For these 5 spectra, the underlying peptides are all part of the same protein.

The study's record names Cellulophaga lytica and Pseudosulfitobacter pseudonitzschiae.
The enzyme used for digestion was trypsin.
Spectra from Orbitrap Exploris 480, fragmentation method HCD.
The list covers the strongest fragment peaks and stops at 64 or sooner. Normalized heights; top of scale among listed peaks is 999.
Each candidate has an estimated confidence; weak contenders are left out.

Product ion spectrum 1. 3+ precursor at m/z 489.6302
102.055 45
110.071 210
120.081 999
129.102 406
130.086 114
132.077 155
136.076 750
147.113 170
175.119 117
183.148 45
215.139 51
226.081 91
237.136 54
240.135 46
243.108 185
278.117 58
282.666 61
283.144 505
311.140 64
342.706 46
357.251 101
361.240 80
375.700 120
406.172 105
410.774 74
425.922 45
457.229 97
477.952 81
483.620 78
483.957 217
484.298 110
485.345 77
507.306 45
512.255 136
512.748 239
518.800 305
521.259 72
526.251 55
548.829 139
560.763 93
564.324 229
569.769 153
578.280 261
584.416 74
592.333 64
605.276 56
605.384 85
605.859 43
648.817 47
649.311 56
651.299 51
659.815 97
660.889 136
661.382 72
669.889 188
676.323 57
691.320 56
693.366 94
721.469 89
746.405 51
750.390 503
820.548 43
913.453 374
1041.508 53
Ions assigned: 147.113 is y1, 357.251 is y3, 485.345 is y4, 584.416 is y5, 721.469 is y6, 361.240 is y6²⁺, 820.548 is y7, 410.774 is y7²⁺, 548.829 is y9²⁺, 669.889 is y11²⁺, 746.405 is b6, 660.889 is b11²⁺, 129.102 is y1-H2O, 130.086 is y1-NH3, 661.382 is y11-NH3²⁺, 240.135 is b2-H2O, 483.620 is parent-H2O³⁺, 483.957 is parent-NH3³⁺, 102.055 is immonium E, 110.071 is immonium H, 120.081 is immonium F
Likeliest peptide: KEIFEVHVKPIK [almost certain]
Probable second peptide in the scan: FYNQYGEGGFKR (3+, m/z 489.24): 175.119 is y1, 311.140 is b2, 507.306 is y4, 564.324 is y5, 693.366 is y6, 750.390 is y7, 913.453 is y8, 1041.508 is y9

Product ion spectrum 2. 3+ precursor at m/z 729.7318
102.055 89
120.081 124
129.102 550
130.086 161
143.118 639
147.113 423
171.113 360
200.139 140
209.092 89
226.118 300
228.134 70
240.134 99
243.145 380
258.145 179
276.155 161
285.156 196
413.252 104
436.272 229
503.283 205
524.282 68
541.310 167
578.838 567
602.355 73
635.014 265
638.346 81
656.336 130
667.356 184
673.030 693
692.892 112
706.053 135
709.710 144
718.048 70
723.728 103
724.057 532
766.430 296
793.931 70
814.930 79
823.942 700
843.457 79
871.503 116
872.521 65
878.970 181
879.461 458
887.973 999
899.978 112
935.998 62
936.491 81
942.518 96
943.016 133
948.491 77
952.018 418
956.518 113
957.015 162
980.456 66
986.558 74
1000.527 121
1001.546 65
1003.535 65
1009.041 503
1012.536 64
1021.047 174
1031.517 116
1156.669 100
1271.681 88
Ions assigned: 147.113 is y1, 276.155 is y2, 503.283 is y5, 602.355 is y6, 436.272 is y8²⁺, 986.558 is y9, 1156.669 is y11, 578.838 is y11²⁺, 692.892 is y13²⁺, 766.430 is y14²⁺, 823.942 is y15²⁺, 887.973 is y16²⁺, 952.018 is y17²⁺, 635.014 is y17³⁺, 1009.041 is y18²⁺, 673.030 is y18³⁺, 706.053 is y19³⁺, 171.113 is b2, 285.156 is b3, 413.252 is b4, 541.310 is b5, 656.336 is b6, 1031.517 is b9, 899.978 is b17²⁺, 956.518 is b18²⁺, 1021.047 is b19²⁺, 129.102 is y1-H2O, 130.086 is y1-NH3, 258.145 is y2-H2O, 814.930 is y15-H2O²⁺, 878.970 is y16-H2O²⁺, 879.461 is y16-NH3²⁺, 943.016 is y17-H2O²⁺, 1000.527 is y18-NH3²⁺, 524.282 is b5-NH3, 143.118 is a2, 723.728 is parent-H2O³⁺, 724.057 is parent-NH3³⁺, 228.134 is internal GGL, 243.145 is internal NK, 102.055 is immonium E, 120.081 is immonium F, 957.015 is b18²⁺ M+1
Likeliest peptide: AVNKQDFLDAVDRIVGGLEK [almost certain]

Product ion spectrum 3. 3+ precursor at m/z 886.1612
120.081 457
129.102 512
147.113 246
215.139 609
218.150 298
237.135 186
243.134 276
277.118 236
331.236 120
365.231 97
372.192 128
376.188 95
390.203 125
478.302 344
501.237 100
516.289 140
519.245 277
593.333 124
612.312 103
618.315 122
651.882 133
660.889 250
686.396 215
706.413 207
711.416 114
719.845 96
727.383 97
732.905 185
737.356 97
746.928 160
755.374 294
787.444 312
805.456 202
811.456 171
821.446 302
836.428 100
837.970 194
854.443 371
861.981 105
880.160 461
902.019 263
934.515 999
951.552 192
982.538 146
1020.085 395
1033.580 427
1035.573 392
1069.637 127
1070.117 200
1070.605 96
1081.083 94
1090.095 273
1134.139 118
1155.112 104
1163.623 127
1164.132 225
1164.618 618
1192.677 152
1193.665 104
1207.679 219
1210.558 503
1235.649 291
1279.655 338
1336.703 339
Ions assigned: 147.113 is y1, 218.150 is y2, 331.236 is y3, 478.302 is y4, 593.333 is y5, 706.413 is y6, 821.446 is y7, 934.515 is y8, 1035.573 is y9, 1164.618 is y10, 1235.649 is y11, 1336.703 is y12, 732.905 is y13²⁺, 837.970 is y15²⁺, 902.019 is y16²⁺, 951.552 is y17²⁺, 1020.085 is y18²⁺, 1134.139 is y20²⁺, 1207.679 is y21²⁺, 805.456 is y21³⁺, 243.134 is b2, 390.203 is b3, 519.245 is b4, 618.315 is b5, 755.374 is b6, 854.443 is b7, 982.538 is b8, 1192.677 is b10, 660.889 is b11²⁺, 711.416 is b12²⁺, 746.928 is b13²⁺, 811.456 is b14²⁺, 861.981 is b15²⁺, 1090.095 is b19²⁺, 1163.623 is b20²⁺, 129.102 is y1-H2O, 372.192 is b3-H2O, 501.237 is b4-H2O, 737.356 is b6-H2O, 836.428 is b7-H2O, 651.882 is b11-H2O²⁺, 1081.083 is b19-H2O²⁺, 1155.112 is b20-NH3²⁺, 215.139 is a2, 727.383 is a6, 880.160 is parent-H2O³⁺, 237.135 is internal VH, 277.118 is internal FE, 365.231 is internal HVK, 376.188 is internal FEV, 120.081 is immonium F, 1164.132 is b20²⁺ M+1
Likeliest peptide: EIFEVHVKPIKTAETLDLDFLAK [almost certain]
Probable second peptide in the scan: AGDSYDMVFTGININR (2+, m/z 886.92): 516.289 is y4, 686.396 is y6, 787.444 is y7, 1033.580 is y9, 1279.655 is y11

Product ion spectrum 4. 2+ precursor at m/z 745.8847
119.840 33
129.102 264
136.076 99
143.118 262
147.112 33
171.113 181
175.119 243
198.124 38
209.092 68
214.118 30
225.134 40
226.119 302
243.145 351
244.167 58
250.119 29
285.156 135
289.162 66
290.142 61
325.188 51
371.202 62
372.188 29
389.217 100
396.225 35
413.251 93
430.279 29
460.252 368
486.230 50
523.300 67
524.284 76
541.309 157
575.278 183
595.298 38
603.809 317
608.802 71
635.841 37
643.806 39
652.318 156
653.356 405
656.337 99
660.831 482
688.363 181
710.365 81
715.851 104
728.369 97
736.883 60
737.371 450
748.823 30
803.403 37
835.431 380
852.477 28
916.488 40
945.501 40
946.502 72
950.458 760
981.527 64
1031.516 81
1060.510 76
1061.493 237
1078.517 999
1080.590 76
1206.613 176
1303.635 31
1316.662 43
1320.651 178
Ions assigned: 175.119 is y1, 389.217 is y3, 460.252 is y4, 575.278 is y5, 688.363 is y6, 835.431 is y7, 950.458 is y8, 1078.517 is y9, 1206.613 is y10, 603.809 is y10²⁺, 1320.651 is y11, 660.831 is y11²⁺, 710.365 is y12²⁺, 171.113 is b2, 285.156 is b3, 413.251 is b4, 541.309 is b5, 656.337 is b6, 803.403 is b7, 916.488 is b8, 1031.516 is b9, 371.202 is y3-H2O, 372.188 is y3-NH3, 1060.510 is y9-H2O, 1061.493 is y9-NH3, 595.298 is y10-NH3²⁺, 1303.635 is y11-NH3, 652.318 is y11-NH3²⁺, 396.225 is b4-NH3, 523.300 is b5-H2O, 524.284 is b5-NH3, 143.118 is a2, 736.883 is parent-H2O²⁺, 737.371 is parent-NH3²⁺, 214.118 is internal VN, 243.145 is internal NK, 486.230 is internal NKQD
Likeliest peptide: AVNKQDFLDAVDR [almost certain]

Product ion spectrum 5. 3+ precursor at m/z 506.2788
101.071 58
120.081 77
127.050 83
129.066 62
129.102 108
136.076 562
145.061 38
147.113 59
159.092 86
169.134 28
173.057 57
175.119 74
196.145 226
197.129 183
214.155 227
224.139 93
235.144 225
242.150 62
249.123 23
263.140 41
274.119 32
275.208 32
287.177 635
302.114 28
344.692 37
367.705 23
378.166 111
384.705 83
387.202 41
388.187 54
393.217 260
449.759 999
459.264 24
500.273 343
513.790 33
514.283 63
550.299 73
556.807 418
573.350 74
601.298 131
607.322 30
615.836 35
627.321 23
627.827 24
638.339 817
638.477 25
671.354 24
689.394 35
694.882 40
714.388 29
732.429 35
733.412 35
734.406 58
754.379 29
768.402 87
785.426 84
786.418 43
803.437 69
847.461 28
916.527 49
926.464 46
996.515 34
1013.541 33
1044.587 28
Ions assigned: 175.119 is y1, 573.350 is y4, 287.177 is y4²⁺, 344.692 is y5²⁺, 785.426 is y6, 393.217 is y6²⁺, 449.759 is y7²⁺, 1013.541 is y8, 556.807 is y9²⁺, 638.339 is y10²⁺, 694.882 is y11²⁺, 242.150 is b2, 671.354 is y5-NH3, 768.402 is y6-NH3, 384.705 is y6-NH3²⁺, 996.515 is y8-NH3, 224.139 is b2-H2O, 387.202 is b3-H2O, 388.187 is b3-NH3, 601.298 is b5-H2O, 714.388 is b6-H2O, 926.464 is b8-H2O, 101.071 is a1, 214.155 is a2, 500.273 is parent-H2O³⁺, 235.144 is internal YV-CO, 263.140 is internal YV, 378.166 is internal YVD, 136.076 is immonium Y
Likeliest peptide: QIYVDLPDIRER [almost certain]
Probable second peptide in the scan: GDDWQINEWVKK (3+, m/z 506.59): 147.113 is y1, 173.057 is b2, 275.208 is y2, 689.394 is y5, 803.437 is y6, 916.527 is y7, 1044.587 is y8

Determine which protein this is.
ATP-dependent zinc metalloprotease FtsH (ftsH, F0RAL5, Cellulophaga lytica).

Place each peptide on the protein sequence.
QIYVDLPDIRER (361-372), KEIFEVHVKPIK (373-384), EIFEVHVKPIKTAETLDLDFLAK (374-396), AVNKQDFLDAVDR (424-436), AVNKQDFLDAVDRIVGGLEK (424-443).

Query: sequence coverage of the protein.
8% of the sequence (56 out of 660 residues).